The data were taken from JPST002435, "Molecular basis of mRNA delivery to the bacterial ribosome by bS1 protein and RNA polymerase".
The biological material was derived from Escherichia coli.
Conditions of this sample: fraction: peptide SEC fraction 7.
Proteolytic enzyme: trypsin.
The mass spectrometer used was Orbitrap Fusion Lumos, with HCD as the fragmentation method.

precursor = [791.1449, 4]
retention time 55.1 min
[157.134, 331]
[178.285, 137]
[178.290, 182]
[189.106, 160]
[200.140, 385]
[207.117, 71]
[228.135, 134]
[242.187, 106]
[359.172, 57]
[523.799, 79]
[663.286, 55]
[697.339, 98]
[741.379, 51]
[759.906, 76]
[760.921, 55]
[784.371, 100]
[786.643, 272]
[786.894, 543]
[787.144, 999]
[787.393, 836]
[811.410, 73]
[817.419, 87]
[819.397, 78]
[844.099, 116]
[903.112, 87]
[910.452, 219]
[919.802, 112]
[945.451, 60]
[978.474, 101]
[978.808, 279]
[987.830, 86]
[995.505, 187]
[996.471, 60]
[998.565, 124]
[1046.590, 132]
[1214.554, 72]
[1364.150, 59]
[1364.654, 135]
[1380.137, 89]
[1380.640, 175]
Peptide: QVM[Oxidation]VYT[Dehydrated]HDSIGLGEDGPTHQPVEQVASLR
Est. probability: 0.15
Could also be: QVM[Oxidation]VYTHD[Dehydrated]SIGLGEDGPTHQPVEQVASLR (0.10); QVM[Oxidation]VYTHDS[Dehydrated]IGLGEDGPTHQPVEQVASLR (0.10)
The site of the modification is ambiguous.
Labelled peaks for the leading candidate:
y9: 998.565
y14++: 759.906
y15++: 817.419
y17++: 910.452
y19++: 995.505
y27+++: 978.808
b2: 228.135
b28+++: 996.471
a2: 200.140
parent-H2O++++: 786.643
parent-H2O++++ M+1: 786.894
parent-H2O++++ M+2: 787.144
parent-H2O++++ M+3: 787.393